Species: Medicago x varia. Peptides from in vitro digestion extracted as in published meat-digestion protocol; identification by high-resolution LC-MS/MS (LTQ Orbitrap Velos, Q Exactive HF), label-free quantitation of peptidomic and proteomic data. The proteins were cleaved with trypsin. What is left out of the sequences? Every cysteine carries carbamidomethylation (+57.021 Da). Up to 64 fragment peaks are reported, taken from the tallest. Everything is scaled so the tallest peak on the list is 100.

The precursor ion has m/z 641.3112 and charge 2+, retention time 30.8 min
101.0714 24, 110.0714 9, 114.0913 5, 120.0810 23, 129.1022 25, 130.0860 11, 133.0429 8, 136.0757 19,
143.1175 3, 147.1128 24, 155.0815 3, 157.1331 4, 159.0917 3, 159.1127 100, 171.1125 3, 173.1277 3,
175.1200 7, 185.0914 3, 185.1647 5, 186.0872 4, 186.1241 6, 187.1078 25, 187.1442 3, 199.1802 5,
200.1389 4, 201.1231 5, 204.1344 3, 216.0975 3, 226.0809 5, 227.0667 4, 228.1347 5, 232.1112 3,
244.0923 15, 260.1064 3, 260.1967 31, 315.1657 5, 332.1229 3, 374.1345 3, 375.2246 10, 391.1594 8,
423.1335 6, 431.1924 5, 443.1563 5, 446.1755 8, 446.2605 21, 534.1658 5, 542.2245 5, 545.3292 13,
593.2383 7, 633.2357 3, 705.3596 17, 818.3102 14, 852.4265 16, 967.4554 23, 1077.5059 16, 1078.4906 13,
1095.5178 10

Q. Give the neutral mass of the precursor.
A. 1280.608 Da, which is the difference m/z − 1.00728 multiplied by 2.

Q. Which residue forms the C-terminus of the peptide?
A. That is lysine (K).

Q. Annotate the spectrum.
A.
| m/z | ion |
|---|---|
| 147.1128 | y1 |
| 260.1967 | y2 |
| 375.2246 | y3 |
| 446.2605 | y4 |
| 545.3292 | y5 |
| 705.3596 | y6 |
| 852.4265 | y7 |
| 967.4554 | y8 |
| 1095.5178 | y9 |
| 187.1078 | b2 |
| 315.1657 | b3 |
| 129.1022 | y1-H2O |
| 130.0860 | y1-NH3 |
| 1077.5059 | y9-H2O |
| 1078.4906 | y9-NH3 |
| 159.1127 | a2 |
| 143.1175 | internal-VA-CO |
| 171.1125 | internal-VA |
| 200.1389 | internal-VQ-CO |
| 216.0975 | internal-QD-CO |
| 228.1347 | internal-VQ |
| 232.1112 | internal-CV-CO |
| 244.0923 | internal-QD |
| 260.1064 | internal-CV |
| 391.1594 | internal-QDF |
| 423.1335 | internal-DFC |
| 101.0714 | imm(Q) |
| 120.0810 | imm(F) |
| 133.0429 | imm(C(cam)) |

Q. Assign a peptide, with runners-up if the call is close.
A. SVQDFCVADIK (confidence 99%)

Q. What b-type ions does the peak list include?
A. b2 and b3.

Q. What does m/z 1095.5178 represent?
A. At m/z 1095.5178 the ion is y9, which denotes the last 9 residues (QDFCVADIK), charge 1+.

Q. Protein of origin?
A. Germin-like protein (11429465, G7L6U5, Medicago truncatula), residues 18 to 28.

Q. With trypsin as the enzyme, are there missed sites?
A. None were missed.